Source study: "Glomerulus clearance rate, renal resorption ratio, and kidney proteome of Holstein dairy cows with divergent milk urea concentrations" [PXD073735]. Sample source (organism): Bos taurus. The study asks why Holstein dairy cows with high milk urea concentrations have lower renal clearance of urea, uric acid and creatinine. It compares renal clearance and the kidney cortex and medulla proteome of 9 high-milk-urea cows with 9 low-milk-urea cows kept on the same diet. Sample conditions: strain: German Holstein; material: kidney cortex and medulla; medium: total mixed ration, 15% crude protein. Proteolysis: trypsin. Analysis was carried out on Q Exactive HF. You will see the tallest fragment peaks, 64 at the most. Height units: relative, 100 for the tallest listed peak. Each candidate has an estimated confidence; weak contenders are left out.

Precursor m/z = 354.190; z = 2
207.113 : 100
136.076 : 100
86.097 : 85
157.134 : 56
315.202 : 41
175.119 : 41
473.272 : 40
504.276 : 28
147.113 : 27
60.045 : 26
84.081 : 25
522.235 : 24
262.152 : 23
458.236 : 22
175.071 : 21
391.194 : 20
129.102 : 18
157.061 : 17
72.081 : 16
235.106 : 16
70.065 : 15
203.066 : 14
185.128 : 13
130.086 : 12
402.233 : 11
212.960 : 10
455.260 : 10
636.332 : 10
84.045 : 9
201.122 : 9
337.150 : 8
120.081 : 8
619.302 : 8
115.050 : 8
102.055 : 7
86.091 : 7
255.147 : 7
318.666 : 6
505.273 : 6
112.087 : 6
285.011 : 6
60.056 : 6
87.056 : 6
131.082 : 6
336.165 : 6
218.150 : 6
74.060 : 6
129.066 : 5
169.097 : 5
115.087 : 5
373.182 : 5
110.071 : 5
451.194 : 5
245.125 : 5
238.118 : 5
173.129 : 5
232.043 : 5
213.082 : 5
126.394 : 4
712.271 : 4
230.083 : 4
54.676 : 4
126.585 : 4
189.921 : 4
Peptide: AYASPAK (high)
Formula: C32H50N8O10
Calculated monoisotopic mass: 706.3650 Da
Protein match: Glutamine amidotransferase-like class 1 domain-containing protein 1 (GATD1, Q29RZ1)
Species: Bos taurus
Neutral mass: 706.365 Da
Residues whose order the peaks leave open: none
Ion assignments: 207.113: a2, 136.076: immonium Y, 315.202: y3, 473.272: y5, 147.113: y1, 60.045: immonium S, 84.081: immonium K-NH3, 129.102: y1-H2O, 235.106: b2, 70.065: immonium P, 130.086: y1-NH3, 402.233: y4, 455.260: y5-H2O, 636.332: y6, 201.122: y2-NH3, 619.302: y6-NH3, 318.666: y6²⁺, 218.150: y2